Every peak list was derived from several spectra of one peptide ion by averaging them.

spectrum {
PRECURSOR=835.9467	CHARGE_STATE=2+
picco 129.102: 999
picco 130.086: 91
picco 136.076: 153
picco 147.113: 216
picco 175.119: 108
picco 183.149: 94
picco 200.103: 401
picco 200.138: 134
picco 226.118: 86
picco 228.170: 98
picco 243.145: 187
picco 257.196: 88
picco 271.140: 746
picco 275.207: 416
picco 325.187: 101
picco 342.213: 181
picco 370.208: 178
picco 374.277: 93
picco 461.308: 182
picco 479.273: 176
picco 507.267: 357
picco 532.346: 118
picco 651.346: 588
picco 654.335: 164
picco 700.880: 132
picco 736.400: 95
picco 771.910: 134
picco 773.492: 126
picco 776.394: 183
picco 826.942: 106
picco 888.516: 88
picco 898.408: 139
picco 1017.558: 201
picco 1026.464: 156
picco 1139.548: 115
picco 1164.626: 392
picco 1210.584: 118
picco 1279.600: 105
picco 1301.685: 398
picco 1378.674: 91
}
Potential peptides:
1. GAAAVHFEDQLASVKK - 99%
Mods: none | Chemical formula: C74H119N21O23 | Monoisotopic mass: 1669.8788 Da | Intensity explained: 90% | Cleavages seen: 14 of 15 | Protein match: Isocitrate lyase (aceA, P0A9G6)
Matched peaks: y1 (147.11), y2 (275.21), y3 (374.28), y4 (461.31), y5 (532.35), y7 (773.49), y8 (888.52), y9 (1017.56), y10 (1164.63), y11 (1301.69), y11++ (651.35), y12++ (700.88), y13++ (736.40), y14++ (771.91), b3 (200.10), b4 (271.14), b5 (370.21), b6 (507.27), b7 (654.34), b9 (898.41), b10 (1026.46), b11 (1139.55), b12 (1210.58), y1-H2O (129.10), y1-NH3 (130.09), y2-H2O (257.20), b13-H2O (1279.60), b14-H2O (1378.67), a4 (243.15), a5 (342.21), a6 (479.27), precursor-H2O++ (826.94), int(VK) (228.17)

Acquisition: organism=Escherichia coli. Fragmentation method: HCD.